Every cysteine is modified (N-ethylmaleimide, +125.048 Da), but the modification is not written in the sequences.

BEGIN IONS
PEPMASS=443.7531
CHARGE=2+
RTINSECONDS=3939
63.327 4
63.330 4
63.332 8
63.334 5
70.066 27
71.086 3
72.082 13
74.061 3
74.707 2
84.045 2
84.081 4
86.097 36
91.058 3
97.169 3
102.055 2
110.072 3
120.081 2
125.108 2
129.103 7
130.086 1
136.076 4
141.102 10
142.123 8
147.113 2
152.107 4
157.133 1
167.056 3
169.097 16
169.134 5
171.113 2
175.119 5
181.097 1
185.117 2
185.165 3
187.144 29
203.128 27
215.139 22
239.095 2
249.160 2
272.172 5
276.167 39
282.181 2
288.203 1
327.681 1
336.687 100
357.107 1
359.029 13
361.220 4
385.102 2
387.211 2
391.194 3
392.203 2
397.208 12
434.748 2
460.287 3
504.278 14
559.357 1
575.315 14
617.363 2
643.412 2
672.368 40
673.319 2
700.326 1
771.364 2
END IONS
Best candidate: LTPALDTR
Estimated confidence: 99%
Chemical formula: C38H67N11O13
Matched intensity: 68%
Bond coverage: 7 of 7
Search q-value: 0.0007
Residues whose order the peaks leave open: none
Interpreted peaks: y1 at 175.119, y2 at 276.167, y3 at 391.194, y4 at 504.278, y5 at 575.315, y6 at 672.368, y6++ at 336.687, y7++ at 387.211, b2 at 215.139, y6-H2O++ at 327.681, a2 at 187.144, precursor-H2O++ at 434.748, internal-PA-CO at 141.102, internal-PA at 169.097, internal-PAL at 282.181, internal-PALD at 397.208, imm. P at 70.066, imm. T at 74.061, imm. L/I at 86.097
Looks chimeric with: LREEDGAVVSVR (3+), giving y3 at 361.220, y4 at 460.287, y5 at 559.357, b6 at 700.326, b7 at 771.364

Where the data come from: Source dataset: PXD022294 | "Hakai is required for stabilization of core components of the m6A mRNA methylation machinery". The sample was sourced from Drosophila melanogaster. For digestion, trypsin was used. The fragmentation method was HCD, and the measurements were made on Q Exactive Plus.